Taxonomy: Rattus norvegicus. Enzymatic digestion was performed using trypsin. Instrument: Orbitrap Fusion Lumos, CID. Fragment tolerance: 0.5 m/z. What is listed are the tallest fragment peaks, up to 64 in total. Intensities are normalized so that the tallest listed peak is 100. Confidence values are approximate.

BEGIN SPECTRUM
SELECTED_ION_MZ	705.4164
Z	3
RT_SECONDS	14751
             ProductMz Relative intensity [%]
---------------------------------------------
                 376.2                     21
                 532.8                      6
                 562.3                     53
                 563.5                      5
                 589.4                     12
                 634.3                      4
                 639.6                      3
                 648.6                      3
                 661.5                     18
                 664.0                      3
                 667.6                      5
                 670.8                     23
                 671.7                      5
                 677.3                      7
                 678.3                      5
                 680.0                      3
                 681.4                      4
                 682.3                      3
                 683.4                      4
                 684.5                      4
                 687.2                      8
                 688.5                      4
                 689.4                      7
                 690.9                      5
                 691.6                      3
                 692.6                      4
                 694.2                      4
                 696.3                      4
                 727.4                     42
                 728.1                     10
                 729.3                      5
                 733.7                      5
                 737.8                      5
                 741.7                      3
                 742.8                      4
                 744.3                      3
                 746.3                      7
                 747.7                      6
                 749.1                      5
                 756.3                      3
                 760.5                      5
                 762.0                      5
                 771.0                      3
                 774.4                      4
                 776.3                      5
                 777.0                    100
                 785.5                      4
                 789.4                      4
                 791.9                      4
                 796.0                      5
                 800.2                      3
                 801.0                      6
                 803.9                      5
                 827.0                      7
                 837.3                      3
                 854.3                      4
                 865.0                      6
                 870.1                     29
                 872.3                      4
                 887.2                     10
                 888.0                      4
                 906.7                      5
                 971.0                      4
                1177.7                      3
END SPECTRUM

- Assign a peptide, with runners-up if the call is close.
  [TMT6plex]-VLFPGTGYLYLVWK[TMT6plex]
Probability: 99%

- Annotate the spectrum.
  376.2 = y1 | 562.3 = y2 | 661.5 = y3 | 774.4 = y4 | 1177.7 = b9 | 670.8 = b10²⁺ | 727.4 = b11²⁺ | 777.0 = b12²⁺ | 870.1 = b13²⁺ | 589.4 = b3 or b9²⁺ | 563.5 = y2 isotope

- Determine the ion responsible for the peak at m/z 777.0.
  Ion: b12²⁺. m/z: 777.0. Corresponds to the first 12 residues (VLFPGTGYLYLV), charge 2+.